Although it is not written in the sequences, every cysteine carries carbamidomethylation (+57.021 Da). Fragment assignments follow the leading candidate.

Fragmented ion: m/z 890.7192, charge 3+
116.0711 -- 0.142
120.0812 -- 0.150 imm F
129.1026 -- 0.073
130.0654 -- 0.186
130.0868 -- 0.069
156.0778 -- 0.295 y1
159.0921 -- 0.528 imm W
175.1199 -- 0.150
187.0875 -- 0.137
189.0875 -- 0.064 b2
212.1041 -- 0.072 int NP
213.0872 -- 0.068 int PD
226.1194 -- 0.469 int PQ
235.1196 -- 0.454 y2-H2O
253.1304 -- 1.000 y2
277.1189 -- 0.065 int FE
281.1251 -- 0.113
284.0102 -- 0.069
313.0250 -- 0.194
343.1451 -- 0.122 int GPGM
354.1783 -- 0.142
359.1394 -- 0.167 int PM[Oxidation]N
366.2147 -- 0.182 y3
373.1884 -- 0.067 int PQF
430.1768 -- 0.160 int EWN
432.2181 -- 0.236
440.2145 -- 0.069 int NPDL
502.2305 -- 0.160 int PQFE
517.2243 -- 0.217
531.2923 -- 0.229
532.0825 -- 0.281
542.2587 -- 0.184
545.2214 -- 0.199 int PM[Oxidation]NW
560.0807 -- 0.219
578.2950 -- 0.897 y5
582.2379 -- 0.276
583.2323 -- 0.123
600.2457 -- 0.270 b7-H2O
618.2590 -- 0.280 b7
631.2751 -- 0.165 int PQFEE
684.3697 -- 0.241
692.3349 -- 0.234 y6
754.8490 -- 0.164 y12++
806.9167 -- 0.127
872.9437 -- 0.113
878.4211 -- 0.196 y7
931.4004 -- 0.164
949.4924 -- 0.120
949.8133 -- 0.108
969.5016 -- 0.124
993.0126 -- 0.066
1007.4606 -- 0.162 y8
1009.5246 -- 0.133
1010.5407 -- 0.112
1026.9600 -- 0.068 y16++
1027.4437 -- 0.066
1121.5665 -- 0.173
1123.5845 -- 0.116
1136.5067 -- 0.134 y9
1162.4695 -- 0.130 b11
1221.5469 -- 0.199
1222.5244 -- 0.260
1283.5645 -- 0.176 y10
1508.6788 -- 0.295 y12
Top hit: STSGPGMPM[Oxidation]NWPQFEEWNPDLPH
Match confidence: 99%
Could also be: none found
PTMs: oxidation on M9
Calculated monoisotopic mass: 2669.1315 Da
Error: +1.6 ppm
Share of listed intensity explained: 59%
Backbone bonds with an ion: 12 of 22
Source protein: Protein kinase C and casein kinase substrate in neurons protein 1 (PACSIN1, Q9BY11)
Protein positions: 289-311
Protein's organism: Homo sapiens
Measured neutral mass: 2669.136 Da
Order not shown by the fragments: S1-T2, S3-M7, P8-W11, P12-Q13, P19-D20

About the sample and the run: The sample was sourced from Homo sapiens. How were the ions fragmented? By HCD.